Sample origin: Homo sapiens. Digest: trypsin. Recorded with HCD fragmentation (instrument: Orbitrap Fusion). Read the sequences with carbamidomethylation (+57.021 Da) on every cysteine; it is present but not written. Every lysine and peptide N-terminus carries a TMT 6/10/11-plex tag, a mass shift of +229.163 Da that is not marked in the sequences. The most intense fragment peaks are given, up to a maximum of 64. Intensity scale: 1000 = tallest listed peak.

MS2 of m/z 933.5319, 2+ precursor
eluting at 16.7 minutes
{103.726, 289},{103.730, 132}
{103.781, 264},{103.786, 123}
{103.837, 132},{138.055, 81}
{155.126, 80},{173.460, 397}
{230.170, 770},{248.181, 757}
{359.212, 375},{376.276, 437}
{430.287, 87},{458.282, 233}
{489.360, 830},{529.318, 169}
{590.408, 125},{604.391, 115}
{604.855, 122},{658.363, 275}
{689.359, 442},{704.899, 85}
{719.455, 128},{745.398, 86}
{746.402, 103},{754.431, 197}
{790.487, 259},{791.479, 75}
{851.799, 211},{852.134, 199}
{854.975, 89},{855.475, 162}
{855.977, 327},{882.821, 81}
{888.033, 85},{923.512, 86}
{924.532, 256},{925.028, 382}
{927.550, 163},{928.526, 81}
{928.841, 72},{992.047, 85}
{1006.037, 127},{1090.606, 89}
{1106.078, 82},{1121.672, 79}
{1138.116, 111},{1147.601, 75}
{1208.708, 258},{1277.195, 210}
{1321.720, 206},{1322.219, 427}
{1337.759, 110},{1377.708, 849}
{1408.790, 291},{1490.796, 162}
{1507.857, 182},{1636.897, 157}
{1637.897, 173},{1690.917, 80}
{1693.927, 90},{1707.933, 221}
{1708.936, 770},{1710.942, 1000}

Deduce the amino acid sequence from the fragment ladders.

From precursor m/z 933.5319 and charge 2+, the neutral mass comes to 1865.049 Da.

Start at 19.018 (water plus a proton) and follow the y series from the C-terminus:
y1 376.276: +357.258 = K(+229.16)
y2 489.360: +113.084 = L/I
y3 604.391: +115.031 = D
y5 1121.672: +517.281 = a gap that may be C(+57.02) + K(+229.16) (this step gives no order)
y6 1208.708: +87.036 = S
y7 1337.759: +129.051 = E
y8 1408.790: +71.031 = A
y9 1507.857: +99.067 = V
MH+ - last y ion: 358.20 = E with the terminal +229.16

With a proton (1.007) as the starting point, the b ladder from the N-terminus reads:
b1 359.212: +358.205 = E with the terminal +229.16
b2 458.282: +99.070 = V
b3 529.318: +71.036 = A
b4 658.363: +129.045 = E
b5 745.398: +87.035 = S
b ion 1377.708: +632.310 = a gap that this step does not resolve
b ion 1490.796: +113.088 = L/I
Gap from the last b ion to MH+ - H2O: 357.25 = K(+229.16)

Together the steps give EVAES[gap 517.281]DLK, with each open stretch written as its mass. Read L as L or I.

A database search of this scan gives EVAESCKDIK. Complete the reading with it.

517.281 = C(cam)K(tmt) (calculated 517.289)
Whole peptide: calculated 1865.054 Da, measured 1865.049.

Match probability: 0.99
Fragment ions:
1377.708 b8
489.360 y2
230.170 tag ion
689.359 b8²⁺
376.276 y1
925.028 precursor-NH3²⁺
359.212 b1
1408.790 y8
658.363 b4
1208.708 y6
924.532 precursor-H2O²⁺
458.282 b2
754.431 y9²⁺
1507.857 y9
529.318 b3
1490.796 b9
604.855 y6²⁺
604.391 y3
1337.759 y7
746.402 internal CKDI
430.287 a2
745.398 b5
704.899 y8²⁺
1121.672 y5